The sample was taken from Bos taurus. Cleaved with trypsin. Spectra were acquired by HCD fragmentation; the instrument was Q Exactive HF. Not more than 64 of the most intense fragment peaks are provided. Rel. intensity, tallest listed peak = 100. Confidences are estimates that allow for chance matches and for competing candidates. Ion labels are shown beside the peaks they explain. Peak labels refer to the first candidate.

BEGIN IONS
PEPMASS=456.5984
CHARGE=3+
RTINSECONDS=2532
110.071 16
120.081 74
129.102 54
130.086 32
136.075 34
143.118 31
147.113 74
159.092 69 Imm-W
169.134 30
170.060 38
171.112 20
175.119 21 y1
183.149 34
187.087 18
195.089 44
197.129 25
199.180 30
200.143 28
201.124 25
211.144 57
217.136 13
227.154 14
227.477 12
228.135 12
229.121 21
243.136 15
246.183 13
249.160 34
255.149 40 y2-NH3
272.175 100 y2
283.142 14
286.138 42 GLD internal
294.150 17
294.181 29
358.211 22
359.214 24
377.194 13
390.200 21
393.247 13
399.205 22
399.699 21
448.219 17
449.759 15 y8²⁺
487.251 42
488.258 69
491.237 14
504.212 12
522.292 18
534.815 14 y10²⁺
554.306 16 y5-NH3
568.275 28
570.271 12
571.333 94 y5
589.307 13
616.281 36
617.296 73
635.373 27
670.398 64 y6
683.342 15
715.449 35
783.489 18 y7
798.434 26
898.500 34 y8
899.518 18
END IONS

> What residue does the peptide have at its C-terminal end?
That is arginine (R).

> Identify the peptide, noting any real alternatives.
1) WIGLDLVNGKPR (99%)

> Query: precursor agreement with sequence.
Theoretical m/z = 456.5980, thus error = +0.9 ppm.

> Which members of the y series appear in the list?
y1, y2, y5, y6, y7, y8 and y10.

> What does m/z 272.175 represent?
Peak m/z 272.175 -> y2: the last 2 residues (PR), charge 1+.

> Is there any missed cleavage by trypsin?
The peptide contains none.